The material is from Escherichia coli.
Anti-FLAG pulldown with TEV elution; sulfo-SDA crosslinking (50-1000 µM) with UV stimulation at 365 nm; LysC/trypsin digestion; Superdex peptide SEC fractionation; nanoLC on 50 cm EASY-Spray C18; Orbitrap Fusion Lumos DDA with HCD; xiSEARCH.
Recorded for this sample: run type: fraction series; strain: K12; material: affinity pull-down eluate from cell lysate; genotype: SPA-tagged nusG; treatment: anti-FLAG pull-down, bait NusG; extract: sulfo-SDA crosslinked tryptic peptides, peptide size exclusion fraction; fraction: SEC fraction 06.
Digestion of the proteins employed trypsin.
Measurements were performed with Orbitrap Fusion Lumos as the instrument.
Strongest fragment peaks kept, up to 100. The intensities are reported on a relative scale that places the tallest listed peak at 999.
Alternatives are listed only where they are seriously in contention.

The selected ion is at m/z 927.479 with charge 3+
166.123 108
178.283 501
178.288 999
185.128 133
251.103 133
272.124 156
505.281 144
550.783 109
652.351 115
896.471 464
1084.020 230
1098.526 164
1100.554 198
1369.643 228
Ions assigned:
* 505.281 = y5
* 652.351 = y6 +F
* 896.471 = y8 +PF
* 1098.526 = y10 +SD
* 1369.643 = y13 +GDV
* 185.128 = b2 +AL
* 1100.554 = b11
* 272.124 = VGD internal
Peptide call: ALAQQTTETVGLVVGDVSDPFFGAMVK (90%)
Mods: none; Formula: C124H198N30O40S; Calculated monoisotopic mass: 2779.4102 Da; Matched intensity: 44%; Bond coverage: 7 of 26; Protein match: HTH-type transcriptional regulator GalR (galR, P03024)